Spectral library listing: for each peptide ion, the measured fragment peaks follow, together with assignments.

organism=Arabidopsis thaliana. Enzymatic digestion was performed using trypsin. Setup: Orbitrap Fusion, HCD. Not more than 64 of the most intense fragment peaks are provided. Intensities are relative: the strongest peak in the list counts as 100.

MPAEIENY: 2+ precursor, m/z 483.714
84.044 (36%) immonium E-18
86.096 (27%) immonium L/I
87.055 (15%) immonium N
93.478 (6%)
102.055 (53%) immonium E
104.053 (12%) immonium M
120.081 (6%)
122.693 (6%)
125.036 (6%)
130.050 (8%)
133.865 (7%)
136.075 (100%) immonium Y
136.867 (6%)
151.160 (6%)
152.341 (6%)
165.054 (43%)
168.261 (6%)
169.096 (18%) PA internal
181.634 (18%)
182.081 (51%) y1
194.457 (6%)
205.097 (7%)
216.066 (10%)
229.101 (10%) b2
233.091 (27%)
261.087 (12%)
262.070 (8%)
279.096 (14%) y2-17
298.140 (59%) PAE internal
300.137 (25%) b3
314.171 (7%) AEI internal
344.125 (55%)
360.574 (8%)
383.228 (13%)
401.187 (14%) a4
411.170 (9%) b4-18
411.225 (35%) PAEI internal
429.181 (89%) b4
466.259 (7%)
496.265 (9%)
514.269 (26%) a5
540.266 (22%) PAEIE internal
542.263 (36%) b5
595.304 (9%)
671.308 (14%) b6
Match confidence: 0.99

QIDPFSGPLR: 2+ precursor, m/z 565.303
90.952 (9%)
181.633 (43%)
196.146 (11%)
196.236 (7%)
197.131 (26%)
214.158 (32%) a2
217.135 (10%)
225.125 (11%) b2-17
242.153 (9%) b2
269.443 (8%)
339.171 (27%) b3-18
387.223 (19%) y7(2+)
442.283 (13%) y4
444.924 (9%)
529.318 (33%) y5
556.308 (53%) parent-18(2+)
676.386 (16%) y6
767.835 (9%)
773.444 (100%) y7
888.468 (39%) y8
Match confidence: 0.99

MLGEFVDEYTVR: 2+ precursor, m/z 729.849
104.053 (11%) immonium M
114.275 (2%)
120.081 (7%) immonium F
134.947 (3%)
134.960 (1%)
136.076 (2%) immonium Y
159.077 (2%) GE-28 internal
169.134 (2%)
171.113 (4%) LG internal
172.115 (23%)
173.129 (2%) TV-28 internal
175.119 (10%) y1
181.622 (2%)
181.641 (1%)
187.071 (5%) GE internal
201.123 (1%) TV internal
207.113 (2%)
217.137 (98%) a2
219.149 (4%) FV-28 internal
231.114 (1%)
235.107 (2%)
245.132 (25%) b2
247.144 (2%) FV internal
257.161 (1%) y2-17
274.188 (3%) y2
277.118 (3%) EF internal
300.156 (9%) LGE internal
302.154 (18%) b3
310.141 (1%)
334.140 (10%) GEF internal
347.176 (1%)
368.165 (2%)
375.236 (5%) y3
402.202 (1%)
403.202 (5%) a4
419.226 (2%)
431.196 (7%) b4
433.210 (2%) GEFV internal
447.224 (3%) LGEF internal
485.240 (2%)
502.266 (1%)
514.755 (1%) y8(2+)
533.244 (1%)
538.298 (13%) y4
550.270 (2%)
590.244 (1%)
649.332 (3%) y5-18
667.341 (30%) y5
669.324 (2%)
720.844 (2%) parent-18(2+)
748.346 (1%)
765.341 (1%) y6-17
782.368 (51%) y6
782.529 (1%)
881.435 (43%) y7
984.494 (1%)
1010.503 (1%) y8-18
1028.503 (64%) y8
1139.536 (1%) y9-18
1157.544 (12%) y9
1170.543 (1%)
1196.564 (4%) y10-18
1214.566 (100%) y10
1327.651 (10%) y11
Match confidence: 0.99